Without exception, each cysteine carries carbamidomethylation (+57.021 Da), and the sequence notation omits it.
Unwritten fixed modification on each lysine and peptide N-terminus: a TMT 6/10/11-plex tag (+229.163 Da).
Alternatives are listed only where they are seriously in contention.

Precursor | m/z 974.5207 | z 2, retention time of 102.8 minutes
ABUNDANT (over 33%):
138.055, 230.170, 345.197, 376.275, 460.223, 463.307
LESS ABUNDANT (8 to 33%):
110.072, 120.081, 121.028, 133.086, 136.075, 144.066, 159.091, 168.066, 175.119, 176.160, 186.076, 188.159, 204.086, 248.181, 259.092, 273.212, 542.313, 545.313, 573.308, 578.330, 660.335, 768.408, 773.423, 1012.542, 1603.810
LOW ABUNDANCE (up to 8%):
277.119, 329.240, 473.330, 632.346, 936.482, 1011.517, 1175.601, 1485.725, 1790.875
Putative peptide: N(+0.98)DISIYSFTVDSK 99%
Chemical formula: C82[13C]8H140N16[15N]2O29 | Monoisotopic mass: 1947.0243 Da | Error: +1.3 ppm | Matched intensity: 53% | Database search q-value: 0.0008 | Species: Canis lupus | Neutral mass: 1947.027 Da
Assigned peaks: {"120.081": "immonium F", "136.075": "immonium Y", "230.170": "whole tag", "345.197": "b1", "376.275": "y1", "460.223": "b2", "463.307": "y2", "545.313": "a3", "573.308": "b3", "578.330": "y3", "632.346": "a4", "660.335": "b4", "773.423": "b5", "936.482": "b6", "1012.542": "y7", "1175.601": "y8", "1485.725": "b11", "1603.810": "y12"}

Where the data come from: The sample was sourced from Canis lupus familiaris. Experimental condition: material: blood plasma. The protein sample was treated with trypsin for digestion. Data acquired on Q Exactive Plus.